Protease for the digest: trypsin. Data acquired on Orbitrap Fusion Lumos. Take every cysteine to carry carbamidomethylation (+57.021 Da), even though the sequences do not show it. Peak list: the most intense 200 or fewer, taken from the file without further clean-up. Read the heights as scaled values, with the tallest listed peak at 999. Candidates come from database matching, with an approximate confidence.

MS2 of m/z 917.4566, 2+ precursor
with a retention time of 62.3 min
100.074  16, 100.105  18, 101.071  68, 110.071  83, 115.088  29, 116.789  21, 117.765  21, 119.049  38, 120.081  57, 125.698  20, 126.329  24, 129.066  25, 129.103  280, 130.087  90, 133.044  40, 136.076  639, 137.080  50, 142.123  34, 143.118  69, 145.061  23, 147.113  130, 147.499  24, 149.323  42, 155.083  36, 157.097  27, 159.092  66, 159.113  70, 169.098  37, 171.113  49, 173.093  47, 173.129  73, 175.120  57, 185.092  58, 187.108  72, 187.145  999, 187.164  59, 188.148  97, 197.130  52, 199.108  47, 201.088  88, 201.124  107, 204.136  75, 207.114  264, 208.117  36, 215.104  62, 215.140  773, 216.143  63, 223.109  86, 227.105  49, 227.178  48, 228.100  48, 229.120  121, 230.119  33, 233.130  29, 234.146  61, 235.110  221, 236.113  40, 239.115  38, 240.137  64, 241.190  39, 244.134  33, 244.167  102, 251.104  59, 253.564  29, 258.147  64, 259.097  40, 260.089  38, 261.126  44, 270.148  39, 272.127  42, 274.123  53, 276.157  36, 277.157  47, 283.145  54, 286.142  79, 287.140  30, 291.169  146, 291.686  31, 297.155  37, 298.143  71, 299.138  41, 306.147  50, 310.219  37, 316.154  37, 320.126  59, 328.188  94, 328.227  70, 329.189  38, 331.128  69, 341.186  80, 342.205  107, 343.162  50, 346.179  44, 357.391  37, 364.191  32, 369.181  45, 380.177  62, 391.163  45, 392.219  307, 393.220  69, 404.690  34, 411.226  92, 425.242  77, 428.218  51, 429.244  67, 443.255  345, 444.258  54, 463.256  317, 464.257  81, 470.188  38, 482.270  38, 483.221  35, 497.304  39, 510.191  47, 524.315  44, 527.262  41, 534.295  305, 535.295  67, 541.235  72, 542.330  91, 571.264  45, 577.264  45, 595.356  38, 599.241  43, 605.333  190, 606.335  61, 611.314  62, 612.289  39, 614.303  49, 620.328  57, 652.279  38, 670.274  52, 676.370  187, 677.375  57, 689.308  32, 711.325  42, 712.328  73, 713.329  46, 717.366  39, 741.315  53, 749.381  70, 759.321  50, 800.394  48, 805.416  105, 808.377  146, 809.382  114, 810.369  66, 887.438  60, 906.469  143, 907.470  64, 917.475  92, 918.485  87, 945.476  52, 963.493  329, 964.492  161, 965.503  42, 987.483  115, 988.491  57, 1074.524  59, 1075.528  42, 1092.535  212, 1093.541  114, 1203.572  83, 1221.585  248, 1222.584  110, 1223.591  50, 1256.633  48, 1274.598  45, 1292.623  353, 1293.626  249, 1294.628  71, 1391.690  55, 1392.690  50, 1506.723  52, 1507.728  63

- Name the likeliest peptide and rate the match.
  TLLDVAEEGTEAAAATGSK
Confidence in the match: confident

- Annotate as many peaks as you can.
  187.145,a2
215.140,b2
1292.623,y14
443.255,b4
963.493,y11
463.256,y5
392.219,y4
534.295,y6
129.103,y1-H2O
1293.626,y14+i
1221.585,y13
1092.535,y12
605.333,y7
676.370,y8
964.492,y11+i
291.169,y3
906.469,y10
147.113,y1
229.120,internal LD
1093.541,y12+i
1222.584,y13+i
201.124,internal LD-CO
342.205,internal LLD
805.416,y9
188.148,a2+i
328.188,internal LDV
542.330,b5
130.087,y1-NH3
201.088,internal AE
1203.572,y13-H2O
464.257,y5+i
286.142,internal DVA
425.242,b4-H2O
187.108,internal DV-CO
1294.628,y14+2i
328.227,b3
143.118,internal VA-CO
393.220,y4+i
535.295,y6+i
907.470,y10+i
1507.728,y16+i
216.143,b2+i
215.104,internal DV
234.146,y2
606.335,y7+i
1074.524,y12-H2O
677.375,y8+i
1391.690,y15
444.258,b4+i
197.130,b2-H2O
945.476,y11-H2O
1506.723,y16
1223.591,y13+2i
1392.690,y15+i
171.113,internal VA
227.178,internal LL
173.093,internal AT
1274.598,y14-H2O
524.315,b5-H2O
1075.528,y12-H2O+i
965.503,y11+2i
272.127,internal EAA
259.097,internal EE
595.356,b6-H2O
329.189,internal LDV+i
310.219,b3-H2O
155.083,internal AT-H2O
244.134,internal AAT
145.061,internal GS

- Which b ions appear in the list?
  b2, b3, b4 and b5.

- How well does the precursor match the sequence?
  Calculation gives m/z 917.4575, hence an error of -0.9 ppm.

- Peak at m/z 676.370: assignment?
  Ion y8 is the peak at m/z 676.370: the last 8 residues (AAAATGSK), charge 1+.

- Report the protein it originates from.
  Alpha-1-antichymotrypsin (SERPINA3, A0A6J2AZ20), residues 359 to 377.